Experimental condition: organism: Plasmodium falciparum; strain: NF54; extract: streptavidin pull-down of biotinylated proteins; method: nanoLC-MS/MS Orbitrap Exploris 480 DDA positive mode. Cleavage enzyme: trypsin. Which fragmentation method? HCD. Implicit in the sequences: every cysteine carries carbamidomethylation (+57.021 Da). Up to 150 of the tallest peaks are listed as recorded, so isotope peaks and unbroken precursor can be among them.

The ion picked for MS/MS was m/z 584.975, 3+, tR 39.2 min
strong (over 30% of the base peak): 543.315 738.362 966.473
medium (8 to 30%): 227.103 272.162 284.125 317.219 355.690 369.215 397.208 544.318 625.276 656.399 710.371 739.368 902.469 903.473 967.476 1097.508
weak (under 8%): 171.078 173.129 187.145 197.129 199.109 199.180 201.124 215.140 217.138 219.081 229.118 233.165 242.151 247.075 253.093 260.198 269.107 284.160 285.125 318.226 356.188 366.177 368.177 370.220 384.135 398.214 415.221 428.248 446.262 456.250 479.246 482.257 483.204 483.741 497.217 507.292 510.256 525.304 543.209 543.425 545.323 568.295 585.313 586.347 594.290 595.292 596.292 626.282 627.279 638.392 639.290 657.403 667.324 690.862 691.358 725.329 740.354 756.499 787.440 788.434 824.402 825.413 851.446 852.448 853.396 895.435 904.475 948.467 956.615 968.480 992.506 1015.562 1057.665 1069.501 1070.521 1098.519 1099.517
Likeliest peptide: AAVMHDIIDMIPEGLK, probability 99%
PTMs: none | Intensity explained: 79% | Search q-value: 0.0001 | Measured neutral mass: 1751.903 Da | Residues whose order the peaks leave open: A1-V3, L15-K16
Annotation:
543.32 → y5
966.47 → b9
738.36 → b7
544.32 → y5 M+1
625.28 → b6
967.48 → b9 M+1
284.13 → int. PEG
317.22 → y3
902.47 → y8
272.16 → y5++
739.37 → b7 M+1
656.40 → y6
397.21 → int. IPEG
1097.51 → b10
903.47 → y8 M+1
227.10 → int. PE
710.37 → a7
968.48 → b9 M+2
446.26 → y4
626.28 → b6 M+1
1098.52 → b10 M+1
787.44 → y7
483.20 → int. VMHD
851.45 → b8
219.08 → int. DM-CO
545.32 → y5 M+2
253.09 → int. HD
657.40 → y6 M+1
525.30 → y5-H2O
229.12 → int. DI
510.26 → b5
384.14 → int. MHD
242.15 → b3
247.08 → int. DM
852.45 → b8 M+1
1099.52 → b10 M+2
398.21 → int. IPEG M+1
199.11 → int. PE-CO
366.18 → int. HDI
482.26 → a5
691.36 → y12++ M+1
904.48 → y8 M+2
483.74 → b9++
285.13 → int. PEG M+1
201.12 → int. DI-CO
690.86 → y12++
497.22 → int. MHDI
260.20 → y2
269.11 → int. MH
428.25 → y4-H2O
948.47 → b9-H2O
638.39 → y6-H2O
368.18 → int. VMH